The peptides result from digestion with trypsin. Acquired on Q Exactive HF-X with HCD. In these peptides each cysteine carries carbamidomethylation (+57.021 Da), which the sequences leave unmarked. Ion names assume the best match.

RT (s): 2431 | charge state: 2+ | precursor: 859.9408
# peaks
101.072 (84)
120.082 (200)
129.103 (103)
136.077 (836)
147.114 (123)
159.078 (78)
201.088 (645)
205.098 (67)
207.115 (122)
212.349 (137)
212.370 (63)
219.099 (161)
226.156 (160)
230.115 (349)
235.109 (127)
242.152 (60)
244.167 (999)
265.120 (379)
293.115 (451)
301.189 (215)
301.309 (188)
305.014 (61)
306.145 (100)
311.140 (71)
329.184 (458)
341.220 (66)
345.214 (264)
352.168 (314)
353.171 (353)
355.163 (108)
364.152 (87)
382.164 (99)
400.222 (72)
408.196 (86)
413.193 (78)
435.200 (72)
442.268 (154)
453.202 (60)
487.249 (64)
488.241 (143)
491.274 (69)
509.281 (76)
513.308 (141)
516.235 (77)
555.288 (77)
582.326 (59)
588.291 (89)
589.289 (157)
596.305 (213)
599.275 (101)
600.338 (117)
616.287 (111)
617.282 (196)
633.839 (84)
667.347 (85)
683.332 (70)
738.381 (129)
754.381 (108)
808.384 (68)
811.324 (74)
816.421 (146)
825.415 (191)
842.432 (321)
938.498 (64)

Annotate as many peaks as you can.
| m/z | ion |
|---|---|
| 219.099 | y2 |
| 382.164 | y3 |
| 453.202 | y4 |
| 159.078 | b2 |
| 230.115 | b3 |
| 329.184 | b4 |
| 442.268 | b5 |
| 513.308 | b6 |
| 600.338 | b7 |
| 201.088 | y2-H2O |
| 364.152 | y3-H2O |
| 582.326 | b7-H2O |
| 301.189 | a4 |
| 306.145 | AAY internal |
| 341.220 | GAVI internal |
| 355.163 | PEQ internal |
| 596.305 | PEQLQ internal |
| 667.347 | PEQLQA internal |
| 101.072 | imm(Q) |
| 136.077 | imm(Y) |

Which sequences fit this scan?
TGAVIASPEQLQAAYEA (0.99)

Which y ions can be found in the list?
y2, y3 and y4.

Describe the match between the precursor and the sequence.
The mass error is +8.6 ppm, as the calculated m/z is 859.9334.

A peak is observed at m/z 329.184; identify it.
m/z 329.184 corresponds to b4, i.e. the first 4 residues (TGAV), charge 1+.

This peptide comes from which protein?
Aggrecan core protein (ACAN, P16112), residues 503 to 519.